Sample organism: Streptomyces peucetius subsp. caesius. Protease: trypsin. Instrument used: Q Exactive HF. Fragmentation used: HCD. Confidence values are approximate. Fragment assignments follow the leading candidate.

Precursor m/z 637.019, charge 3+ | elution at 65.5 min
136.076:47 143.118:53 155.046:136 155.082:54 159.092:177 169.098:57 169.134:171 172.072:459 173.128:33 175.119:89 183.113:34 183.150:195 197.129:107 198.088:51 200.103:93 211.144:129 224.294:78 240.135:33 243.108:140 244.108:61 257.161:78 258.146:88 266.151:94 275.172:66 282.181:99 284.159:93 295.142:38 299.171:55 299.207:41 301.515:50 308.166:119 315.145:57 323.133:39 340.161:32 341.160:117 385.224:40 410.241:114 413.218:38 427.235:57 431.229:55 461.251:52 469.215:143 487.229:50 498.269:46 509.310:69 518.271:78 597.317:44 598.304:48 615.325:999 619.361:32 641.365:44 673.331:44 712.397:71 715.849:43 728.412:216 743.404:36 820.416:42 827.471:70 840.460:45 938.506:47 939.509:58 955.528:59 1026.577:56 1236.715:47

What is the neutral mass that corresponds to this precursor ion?
In daltons, 1908.035, from (m/z − 1.00728) × 3.

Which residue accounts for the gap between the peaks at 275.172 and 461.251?
The spacing of 186.079 matches tryptophan (W), whose residue mass is 186.079.

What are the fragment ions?
275.17  y2
461.25  y3
518.27  y4
615.33  y5
308.17  y5²⁺
728.41  y6
827.47  y7
955.53  y8
1026.58  y9
1236.72  y11
172.07  b2
243.11  b3
340.16  b4
673.33  b7
257.16  y2-H2O
258.15  y2-NH3
598.30  y5-NH3
938.51  y8-NH3
155.05  b2-NH3
323.13  b4-NH3
155.08  internal PG
169.10  internal AP
169.13  internal PV-CO
183.15  internal PL-CO
197.13  internal PV
200.10  internal AQ
211.14  internal PL
244.11  internal GW
266.15  internal PVS-H2O
282.18  internal PLA
284.16  internal PVS
299.17  internal AQV
315.15  internal WQ
341.16  internal PGW
410.24  internal PLAQ
431.23  internal PVSF
509.31  internal PLAQV
641.37  internal PVSFPL
159.09  W immonium

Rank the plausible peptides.
  GNAPVSFPLAQVIPGWQK, very high, 99%

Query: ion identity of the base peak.
Peak m/z 615.325 -> y5: the last 5 residues (PGWQK), charge 1+.

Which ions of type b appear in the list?
b2, b3, b4 and b7.